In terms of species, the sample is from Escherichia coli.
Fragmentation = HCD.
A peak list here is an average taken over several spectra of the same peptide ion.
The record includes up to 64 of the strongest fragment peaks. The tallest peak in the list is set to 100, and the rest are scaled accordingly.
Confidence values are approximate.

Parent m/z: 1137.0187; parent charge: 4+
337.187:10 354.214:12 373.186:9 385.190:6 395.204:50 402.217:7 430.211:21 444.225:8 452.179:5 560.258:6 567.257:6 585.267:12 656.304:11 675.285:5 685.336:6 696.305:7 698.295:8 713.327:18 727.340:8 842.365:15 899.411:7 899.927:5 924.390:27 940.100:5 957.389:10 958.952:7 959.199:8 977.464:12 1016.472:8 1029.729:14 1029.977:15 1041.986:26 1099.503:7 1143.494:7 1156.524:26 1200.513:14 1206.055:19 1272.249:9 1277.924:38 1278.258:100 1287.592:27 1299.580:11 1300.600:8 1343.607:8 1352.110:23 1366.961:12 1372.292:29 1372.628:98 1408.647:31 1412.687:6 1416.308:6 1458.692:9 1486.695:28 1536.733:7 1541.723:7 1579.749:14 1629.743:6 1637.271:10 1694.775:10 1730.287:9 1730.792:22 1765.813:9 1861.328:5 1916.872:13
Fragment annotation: PGFA internal 373.186, y3 395.204, PGFAA internal 444.225, y5 567.257, b6 585.267, b7-H2O 696.305, y6 698.295, y15²⁺ 899.411, y15²⁺ 13C 899.927, y8 924.390, y17²⁺ 977.464, y18²⁺ 1041.986, y19²⁺ 1099.503, y20²⁺ 1156.524, y21²⁺ 1206.055, y35³⁺ 1277.924, y35³⁺ 13C 1278.258, y22²⁺ 1287.592, y23-NH3²⁺ 1343.607, y23²⁺ 1352.110, y38³⁺ 1372.292, y38³⁺ 13C 1372.628, y24²⁺ 1408.647, y26²⁺ 1486.695, y28²⁺ 1579.749, y29²⁺ 1637.271, y30²⁺ 1694.775, y31²⁺ 1730.287, y31²⁺ 13C 1730.792, y32²⁺ 1765.813
Top candidate: AN(deam)IMPGEPGFAADDSVGVLEYVNDEGVTVREEMKPEMGDYGR (confidence 0.99)
Mods: deamidation on N2
Share of listed intensity explained: 68%
Backbone bonds with an ion: 22 of 41
Source protein: Uncharacterized oxidoreductase YhhX (yhhX, P46853)
Residues: 259-300
Protein's organism: Escherichia coli